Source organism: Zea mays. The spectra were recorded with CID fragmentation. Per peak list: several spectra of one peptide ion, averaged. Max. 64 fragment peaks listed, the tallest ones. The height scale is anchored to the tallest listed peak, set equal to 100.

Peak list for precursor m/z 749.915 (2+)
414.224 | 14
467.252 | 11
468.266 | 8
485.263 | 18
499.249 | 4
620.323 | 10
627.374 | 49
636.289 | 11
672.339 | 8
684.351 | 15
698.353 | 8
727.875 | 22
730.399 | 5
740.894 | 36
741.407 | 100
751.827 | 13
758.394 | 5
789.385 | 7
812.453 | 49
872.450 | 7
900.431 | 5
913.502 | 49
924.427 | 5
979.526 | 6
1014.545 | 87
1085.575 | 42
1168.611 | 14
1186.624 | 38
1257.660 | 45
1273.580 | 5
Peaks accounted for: b4 414.224, b5-H2O 467.252, b5 485.263, y12-H2O++ 620.323, y5 627.374, y13-H2O++ 684.351, a8 730.399, precursor-H2O++ 740.894, y6 741.407, b8 758.394, y7 812.453, b9 872.450, y8 913.502, y9 1014.545, y10 1085.575, y11-H2O 1168.611, y11 1186.624, y12 1257.660
Assignment: LQATATTANPLELR, probability 0.99
PTMs: none | Intensity explained: 85% | Cleavages seen: 8 of 13 | Order not shown by the fragments: L1-Q2, P10-R14